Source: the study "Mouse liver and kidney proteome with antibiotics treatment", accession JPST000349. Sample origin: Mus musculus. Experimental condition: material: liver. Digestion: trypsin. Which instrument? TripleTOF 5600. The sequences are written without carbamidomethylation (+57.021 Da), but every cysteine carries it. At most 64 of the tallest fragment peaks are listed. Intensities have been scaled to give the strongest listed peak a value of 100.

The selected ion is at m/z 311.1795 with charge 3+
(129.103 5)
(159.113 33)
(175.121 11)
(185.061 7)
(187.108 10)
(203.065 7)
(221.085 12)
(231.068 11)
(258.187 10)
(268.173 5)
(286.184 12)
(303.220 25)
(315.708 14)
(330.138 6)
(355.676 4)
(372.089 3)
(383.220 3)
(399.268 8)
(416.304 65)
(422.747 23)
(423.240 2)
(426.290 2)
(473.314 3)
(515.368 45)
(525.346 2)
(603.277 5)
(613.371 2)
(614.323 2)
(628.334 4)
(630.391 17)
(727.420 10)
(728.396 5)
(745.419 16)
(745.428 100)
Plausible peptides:
1. SVDDVIKR (prob. 0.99)
Molecular formula: C39H70N12O14
Monoisotopic mass: 930.5134 Da
Precursor mass error: +3.5 ppm
Explained intensity: 59%
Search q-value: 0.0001
Source protein: Aldehyde dehydrogenase 1A1 (Aldh1a1, P24549)
Species: Mus musculus
Residues the ladder does not order: none
Ion assignments: 159.11 a2; 175.12 y1; 187.11 b2; 258.19 y4(2+); 286.18 y2-NH3; 303.22 y2; 399.27 y3-NH3; 416.30 y3; 422.75 y7(2+); 515.37 y4; 613.37 y5-NH3; 630.39 y5; 727.42 y6-H2O; 728.40 y6-NH3; 745.42 y6